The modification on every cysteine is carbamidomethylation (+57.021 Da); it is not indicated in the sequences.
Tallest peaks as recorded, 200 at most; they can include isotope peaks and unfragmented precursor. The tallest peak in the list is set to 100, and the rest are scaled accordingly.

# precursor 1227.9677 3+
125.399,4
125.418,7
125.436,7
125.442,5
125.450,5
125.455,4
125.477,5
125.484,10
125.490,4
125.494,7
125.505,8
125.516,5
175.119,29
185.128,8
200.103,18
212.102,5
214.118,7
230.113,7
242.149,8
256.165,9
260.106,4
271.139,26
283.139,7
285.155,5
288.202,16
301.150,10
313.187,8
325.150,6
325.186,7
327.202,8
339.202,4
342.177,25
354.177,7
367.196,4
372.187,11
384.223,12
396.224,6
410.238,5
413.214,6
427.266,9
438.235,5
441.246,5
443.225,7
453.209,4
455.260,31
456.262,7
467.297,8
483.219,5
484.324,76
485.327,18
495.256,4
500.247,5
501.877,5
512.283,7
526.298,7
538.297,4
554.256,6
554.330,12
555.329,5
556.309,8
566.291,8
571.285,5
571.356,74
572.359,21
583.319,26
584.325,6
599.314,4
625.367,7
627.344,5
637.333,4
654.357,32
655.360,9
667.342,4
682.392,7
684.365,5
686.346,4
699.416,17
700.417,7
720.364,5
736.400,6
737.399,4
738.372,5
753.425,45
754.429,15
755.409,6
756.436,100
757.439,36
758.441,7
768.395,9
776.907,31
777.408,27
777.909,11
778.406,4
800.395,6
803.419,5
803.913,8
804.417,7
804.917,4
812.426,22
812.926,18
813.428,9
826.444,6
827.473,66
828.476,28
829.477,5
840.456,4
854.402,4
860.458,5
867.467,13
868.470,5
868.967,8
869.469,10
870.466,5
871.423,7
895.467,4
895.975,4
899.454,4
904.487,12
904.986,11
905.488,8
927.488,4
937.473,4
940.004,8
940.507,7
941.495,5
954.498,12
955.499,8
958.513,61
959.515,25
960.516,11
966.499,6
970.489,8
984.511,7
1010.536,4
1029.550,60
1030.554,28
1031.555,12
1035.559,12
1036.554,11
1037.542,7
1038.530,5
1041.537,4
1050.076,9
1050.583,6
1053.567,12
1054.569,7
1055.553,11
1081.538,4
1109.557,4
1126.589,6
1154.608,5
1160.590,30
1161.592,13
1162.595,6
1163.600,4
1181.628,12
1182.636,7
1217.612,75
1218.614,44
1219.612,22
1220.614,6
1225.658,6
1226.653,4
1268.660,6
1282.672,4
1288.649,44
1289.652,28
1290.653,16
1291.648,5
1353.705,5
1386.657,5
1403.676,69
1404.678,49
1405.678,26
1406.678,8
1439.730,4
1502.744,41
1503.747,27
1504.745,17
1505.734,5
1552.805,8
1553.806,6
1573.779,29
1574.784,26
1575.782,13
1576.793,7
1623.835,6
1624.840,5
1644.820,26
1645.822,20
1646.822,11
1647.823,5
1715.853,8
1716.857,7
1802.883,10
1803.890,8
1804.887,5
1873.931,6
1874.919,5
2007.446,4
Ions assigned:
y1	175.119
y2	288.202
y4	484.324
y5	571.356
y6	699.416
y7	756.436
y8	827.473
y9	958.513
y10	1029.550
y11	1160.590
y12	1217.612
y13	1288.649
y14	1403.676
y15	1502.744
y16	1573.779
y17	1644.820
y18	1715.853
y19	1802.883
y20	1873.931
y20++	937.473
b2	200.103
b3	271.139
b4	342.177
b5	455.260
b6	583.319
b7	654.357
b8	753.425
b9	867.467
b10	954.498
b11	1053.567
b12	1181.628
b13	1268.660
b15	1439.730
b16	1552.805
b17	1623.835
y4-NH3	467.297
y5-NH3	554.330
y6-NH3	682.392
y9-NH3	941.495
y14-NH3	1386.657
b4-NH3	325.150
b5-NH3	438.235
b6-NH3	566.291
b7-NH3	637.333
b8-NH3	736.400
b11-H2O	1035.559
a5	427.266
int AL	185.128
int AAS-H2O	212.102
int VN	214.118
int AAS	230.113
int LQ	242.149
int AAL	256.165
int AGM	260.106
int VNS-H2O	283.139
int AVN	285.155
int VNS	301.150
int ALQ	313.187
int ALAA	327.202
int AVNS	372.187
int QAAL	384.223
int QAVN	413.214
b5 isotope	456.262
y4 isotope	485.327
y5-NH3 isotope	555.329
y5 isotope	572.359
b6 isotope	584.325
b7 isotope	655.360
y6 isotope	700.417
b8-NH3 isotope	737.399
b8 isotope	754.429
y7 isotope	757.439
y7 2nd isotope	758.441
y8 isotope	828.476
y8 2nd isotope	829.477
b9 isotope	868.470
b10 isotope	955.499
y9 isotope	959.515
y9 2nd isotope	960.516
y10 isotope	1030.554
y10 2nd isotope	1031.555
b11-H2O isotope	1036.554
b11 isotope	1054.569
y11 isotope	1161.592
y11 2nd isotope	1162.595
y11 3rd isotope	1163.600
b12 isotope	1182.636
y12 isotope	1218.614
y12 2nd isotope	1219.612
y12 3rd isotope	1220.614
y13 isotope	1289.652
y13 2nd isotope	1290.653
y13 3rd isotope	1291.648
y14 isotope	1404.678
y14 2nd isotope	1405.678
y14 3rd isotope	1406.678
y15 isotope	1503.747
y15 2nd isotope	1504.745
b16 isotope	1553.806
y16 isotope	1574.784
y16 2nd isotope	1575.782
y16 3rd isotope	1576.793
b17 isotope	1624.840
y17 isotope	1645.822
y17 2nd isotope	1646.822
y17 3rd isotope	1647.823
y18 isotope	1716.857
y19 isotope	1803.890
y19 2nd isotope	1804.887
y20 isotope	1874.919
First choice: AQAALQAVNSVQSGNLALAASAAAVDAGMAMAGQSPVLR with an M+1 precursor (confidence 90%)
PTMs: none
Matched intensity: 77%
Backbone bonds with an ion: 34 of 38
From protein: Polypyrimidine tract-binding protein 1 (PTBP1, P26599)
Residues: 147-185
Residues the ladder does not order: A1-Q2, G14-N15, L18-A19, P36-V37

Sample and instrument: The sample was obtained from Homo sapiens. Sample conditions: material: Burkitt lymphoma cells; extract: whole proteome; method: Q Exactive LC-MS/MS. Proteolysis: trypsin. Dissociation method: HCD.